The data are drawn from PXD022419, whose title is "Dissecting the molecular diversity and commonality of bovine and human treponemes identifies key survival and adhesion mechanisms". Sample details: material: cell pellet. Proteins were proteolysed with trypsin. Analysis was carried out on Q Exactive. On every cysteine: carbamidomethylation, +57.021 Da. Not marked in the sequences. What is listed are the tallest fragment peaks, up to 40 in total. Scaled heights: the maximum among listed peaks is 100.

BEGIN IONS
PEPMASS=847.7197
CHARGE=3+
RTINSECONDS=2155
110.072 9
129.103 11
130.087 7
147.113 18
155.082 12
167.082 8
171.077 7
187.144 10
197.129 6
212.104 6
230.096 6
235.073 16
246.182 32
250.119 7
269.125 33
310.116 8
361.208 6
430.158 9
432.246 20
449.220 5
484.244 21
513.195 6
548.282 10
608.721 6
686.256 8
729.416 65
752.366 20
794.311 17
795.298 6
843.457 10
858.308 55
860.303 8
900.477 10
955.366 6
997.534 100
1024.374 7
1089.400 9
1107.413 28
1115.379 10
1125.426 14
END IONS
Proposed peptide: M[Oxidation]SENAHGDPCTLTNPGNPTVADVK
Confidence: secure
Modifications: oxidation on M1
Calculated mass: 2540.1272 Da
Precursor mass error: +4.0 ppm
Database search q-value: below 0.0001
Residues the ladder does not order: M1-S2, E3-H6, G7-D8, L12-N14, P18-V20
What each peak is:
- 110.072: imm H
- 129.103: y1-H2O
- 130.087: y1-NH3
- 147.113: y1
- 155.082: internal-PG
- 171.077: b2-CH4SO
- 212.104: internal-NP
- 235.073: b2
- 246.182: y2
- 269.125: internal-NPG
- 310.116: internal-HGD
- 361.208: y3
- 432.246: y4
- 484.244: internal-PTVAD
- 608.721: b11^2+
- 686.256: b6
- 729.416: y7
- 794.311: b8-CH4SO
- 843.457: y8
- 858.308: b8
- 900.477: y9
- 955.366: b9
- 997.534: y10
- 1115.379: b10